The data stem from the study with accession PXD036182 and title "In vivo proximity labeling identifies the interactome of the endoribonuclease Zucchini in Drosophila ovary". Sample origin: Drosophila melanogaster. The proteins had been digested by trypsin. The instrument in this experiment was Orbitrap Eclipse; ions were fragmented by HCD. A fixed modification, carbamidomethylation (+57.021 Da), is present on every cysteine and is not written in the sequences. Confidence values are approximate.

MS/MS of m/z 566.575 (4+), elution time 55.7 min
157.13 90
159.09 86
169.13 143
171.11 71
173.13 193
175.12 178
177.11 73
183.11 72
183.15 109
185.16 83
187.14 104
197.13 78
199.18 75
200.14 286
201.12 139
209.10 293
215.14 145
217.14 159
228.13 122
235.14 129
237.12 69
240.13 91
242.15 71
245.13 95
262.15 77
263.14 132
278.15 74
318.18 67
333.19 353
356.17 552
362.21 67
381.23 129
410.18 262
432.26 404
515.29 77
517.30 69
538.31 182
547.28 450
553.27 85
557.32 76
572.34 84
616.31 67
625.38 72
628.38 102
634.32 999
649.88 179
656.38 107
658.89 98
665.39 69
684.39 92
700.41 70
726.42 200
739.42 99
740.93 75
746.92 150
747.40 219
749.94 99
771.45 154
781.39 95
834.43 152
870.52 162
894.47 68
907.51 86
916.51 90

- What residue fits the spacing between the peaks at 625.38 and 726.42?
  Gap: 101.04 | Match: threonine (T) | Residue mass: 101.05

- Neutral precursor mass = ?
  M = (m/z − 1.00728) × 4 = 2262.271 Da.

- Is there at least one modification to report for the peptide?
  None to report.

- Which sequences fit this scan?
  1) NIQRLTKTFLTLSLSDVASR (confident, 99%)

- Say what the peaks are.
  634.32 → y6+
547.28 → y5+
432.26 → y4+
333.19 → y3+
200.14 → a2+
747.40 → y7+
726.42 → b6+
173.13 → int LS-CO
649.88 → b11-H2O++
175.12 → y1+
834.43 → y8+
215.14 → int LT
201.12 → int LS
228.13 → b2+
187.14 → int LT-CO
749.94 → b13-H2O++
658.89 → b11++
916.51 → b16++
907.51 → b16-H2O++
197.13 → int LT-H2O
262.15 → y2+
183.11 → int LS-H2O
625.38 → b5+
171.11 → int VA
242.15 → int IQ
616.31 → y6-H2O+
362.21 → int TFL

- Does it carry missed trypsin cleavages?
  n = 2; after R4 and K7.

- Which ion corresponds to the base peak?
  It is y6+ at m/z 634.32: the last 6 residues (SDVASR), charge 1+.